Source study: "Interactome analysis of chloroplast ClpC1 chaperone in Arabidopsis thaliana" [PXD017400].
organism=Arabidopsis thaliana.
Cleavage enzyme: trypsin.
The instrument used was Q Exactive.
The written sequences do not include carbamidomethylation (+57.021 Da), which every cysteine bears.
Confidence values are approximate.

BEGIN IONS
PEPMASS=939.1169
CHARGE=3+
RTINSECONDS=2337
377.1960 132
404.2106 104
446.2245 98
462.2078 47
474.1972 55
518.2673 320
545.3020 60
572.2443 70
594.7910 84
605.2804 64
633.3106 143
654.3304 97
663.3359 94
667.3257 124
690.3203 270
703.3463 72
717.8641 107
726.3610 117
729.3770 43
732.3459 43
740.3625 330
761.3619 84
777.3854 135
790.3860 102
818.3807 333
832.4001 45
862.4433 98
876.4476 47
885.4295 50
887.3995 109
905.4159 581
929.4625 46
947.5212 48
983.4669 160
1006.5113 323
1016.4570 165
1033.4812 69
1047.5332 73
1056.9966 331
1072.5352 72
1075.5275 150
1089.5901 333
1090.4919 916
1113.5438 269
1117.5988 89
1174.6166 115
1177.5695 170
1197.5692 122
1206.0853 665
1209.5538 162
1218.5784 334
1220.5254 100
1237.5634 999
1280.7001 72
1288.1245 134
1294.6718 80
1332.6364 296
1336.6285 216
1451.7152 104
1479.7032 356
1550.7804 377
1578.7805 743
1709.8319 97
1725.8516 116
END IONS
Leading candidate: SGPYGQIFRPDNFVFGQSGAGN[Deamidated]NWAK
Probability: 80%
Close rivals: SGPYGQIFRPDNFVFGQSGAGNN[Deamidated]WAK (confidence 15%)
The peaks do not settle the modification site.
Precursor neutral mass: 2814.329 Da
Fragment assignments, taking the likeliest candidate: 474.1972 = int(PDNF) | 518.2673 = y4 | 572.2443 = b6-H2O | 633.3106 = y5 | 690.3203 = y6 | 703.3463 = b7 | 740.3625 = b13 2+ | 761.3619 = y7 | 818.3807 = y8 | 832.4001 = b8-H2O | 887.3995 = y9-H2O | 905.4159 = y9 | 983.4669 = y18 2+ | 1006.5113 = b9 | 1016.4570 = y10-NH3 | 1033.4812 = y10 | 1056.9966 = y19 2+ | 1090.4919 = y11 | 1113.5438 = y20 2+ | 1177.5695 = y21 2+ | 1197.5692 = b23-H2O 2+ | 1206.0853 = y22 2+ | 1218.5784 = b11 | 1220.5254 = y12-NH3 | 1237.5634 = y12 | 1332.6364 = b12 | 1336.6285 = y13 | 1451.7152 = a13 | 1479.7032 = b13 | 1550.7804 = a14 | 1578.7805 = b14 | 1725.8516 = b15